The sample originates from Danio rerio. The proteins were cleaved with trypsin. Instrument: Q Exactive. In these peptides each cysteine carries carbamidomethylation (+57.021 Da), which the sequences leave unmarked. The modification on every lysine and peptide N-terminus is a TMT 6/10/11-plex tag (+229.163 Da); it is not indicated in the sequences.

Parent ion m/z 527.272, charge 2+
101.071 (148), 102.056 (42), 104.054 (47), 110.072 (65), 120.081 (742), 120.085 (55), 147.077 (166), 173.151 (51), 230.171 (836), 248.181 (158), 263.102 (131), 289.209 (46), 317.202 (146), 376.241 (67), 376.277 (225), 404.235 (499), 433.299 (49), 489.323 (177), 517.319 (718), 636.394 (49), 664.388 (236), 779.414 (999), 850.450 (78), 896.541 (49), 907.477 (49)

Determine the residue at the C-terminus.
That is glycine (G).

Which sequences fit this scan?
* SSIFDAGAG (confidence 99%)

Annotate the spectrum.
{"immonium F": 120.081, "y2": 147.077, "intact tag": 230.171, "FD internal": 263.102, "a1": 289.209, "b1": 317.202, "a2": 376.241, "b2": 404.235, "a3": 489.323, "b3": 517.319, "a4": 636.394, "b4": 664.388, "b5": 779.414, "b6": 850.450, "b7": 907.477}

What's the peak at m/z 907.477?
m/z 907.477 is assigned as b7, that is, the first 7 residues (SSIFDAG), charge 1+.

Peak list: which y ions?
y2.

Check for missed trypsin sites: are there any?
No site was missed.